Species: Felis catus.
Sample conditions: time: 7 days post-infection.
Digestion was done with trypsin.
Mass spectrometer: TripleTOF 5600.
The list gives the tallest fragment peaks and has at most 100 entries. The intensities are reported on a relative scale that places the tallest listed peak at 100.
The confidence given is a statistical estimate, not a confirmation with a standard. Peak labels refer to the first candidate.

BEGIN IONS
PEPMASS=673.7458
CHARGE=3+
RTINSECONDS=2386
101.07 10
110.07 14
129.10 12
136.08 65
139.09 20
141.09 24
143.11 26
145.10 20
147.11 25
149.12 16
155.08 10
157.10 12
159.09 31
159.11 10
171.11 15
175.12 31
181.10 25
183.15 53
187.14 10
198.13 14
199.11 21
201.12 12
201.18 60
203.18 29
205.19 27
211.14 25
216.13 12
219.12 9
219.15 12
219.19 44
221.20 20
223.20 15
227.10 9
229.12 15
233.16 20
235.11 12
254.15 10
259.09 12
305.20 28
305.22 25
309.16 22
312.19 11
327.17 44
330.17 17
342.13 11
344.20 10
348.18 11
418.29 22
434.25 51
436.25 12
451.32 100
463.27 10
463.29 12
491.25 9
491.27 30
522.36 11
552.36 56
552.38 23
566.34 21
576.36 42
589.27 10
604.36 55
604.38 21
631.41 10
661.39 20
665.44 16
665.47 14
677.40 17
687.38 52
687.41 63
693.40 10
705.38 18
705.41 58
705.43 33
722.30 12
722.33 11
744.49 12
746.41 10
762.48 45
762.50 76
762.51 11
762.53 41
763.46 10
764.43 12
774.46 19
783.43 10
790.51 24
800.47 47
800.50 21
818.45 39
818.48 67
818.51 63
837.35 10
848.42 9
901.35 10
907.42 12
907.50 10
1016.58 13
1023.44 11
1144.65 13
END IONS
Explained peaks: Q immonium at 101.07; internal-TLP at 312.19; internal-PTQ at 327.17; b1 at 434.25; y1 at 451.32; b2 at 491.27; y2 at 552.36; a3 at 576.36; b3 at 604.36; y3 at 665.44; b4-H2O at 687.41; b4 at 705.41; y4-H2O at 744.49; y4 at 762.50; b5-H2O at 800.47; b5 at 818.48; b7 at 1016.58; b8 at 1144.65
Top candidate: [iTRAQ8plex]-EGLTLPTQLPLTK[iTRAQ8plex]
Conf.: 99%
Formula: C78[13C]14H159N21[15N]2O26
Theoretical neutral mass: 2018.2237 Da
Mass error: -4.0 ppm
Intensity explained: 32%
Backbone bonds with an ion: 11 of 12
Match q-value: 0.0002
Order not fixed by the main ion series: P6-T7